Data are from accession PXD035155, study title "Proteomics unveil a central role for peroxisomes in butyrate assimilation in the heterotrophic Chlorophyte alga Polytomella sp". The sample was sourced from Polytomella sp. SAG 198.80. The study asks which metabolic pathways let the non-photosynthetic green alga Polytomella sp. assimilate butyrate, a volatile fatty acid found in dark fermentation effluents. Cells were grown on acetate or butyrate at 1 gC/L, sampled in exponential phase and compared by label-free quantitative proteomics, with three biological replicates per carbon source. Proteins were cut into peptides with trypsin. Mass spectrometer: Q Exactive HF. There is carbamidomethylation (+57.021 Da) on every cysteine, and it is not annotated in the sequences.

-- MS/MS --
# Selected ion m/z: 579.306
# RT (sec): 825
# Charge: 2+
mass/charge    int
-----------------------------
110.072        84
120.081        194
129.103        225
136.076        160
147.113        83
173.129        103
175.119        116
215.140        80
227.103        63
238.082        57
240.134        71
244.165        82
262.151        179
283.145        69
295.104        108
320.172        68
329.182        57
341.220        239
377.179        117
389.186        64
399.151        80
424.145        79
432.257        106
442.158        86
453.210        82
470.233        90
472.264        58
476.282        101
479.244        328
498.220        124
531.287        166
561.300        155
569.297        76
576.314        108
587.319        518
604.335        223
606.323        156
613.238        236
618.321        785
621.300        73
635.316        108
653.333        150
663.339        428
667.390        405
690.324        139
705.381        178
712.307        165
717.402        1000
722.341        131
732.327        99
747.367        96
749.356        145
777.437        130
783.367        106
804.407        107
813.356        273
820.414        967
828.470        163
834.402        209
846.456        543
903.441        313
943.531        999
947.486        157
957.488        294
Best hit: SIHDSLCVVK [99%]
PTMs: only the fixed ones | Chemical formula: C49H84N14O16S | Matched intensity: 22% | Backbone bonds with an ion: 6 of 9 | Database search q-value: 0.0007 | Order taken from the database: S1-I2, S5-L6
Interpreted peaks: 110.07 (immonium H), 129.10 (y1-H2O), 147.11 (y1), 173.13 (a2), 320.17 (b3-H2O), 453.21 (b4), 470.23 (y8-H2O²⁺), 479.24 (y8²⁺), 635.32 (b6-H2O), 653.33 (b6), 813.36 (b7), 820.41 (y7), 957.49 (y8)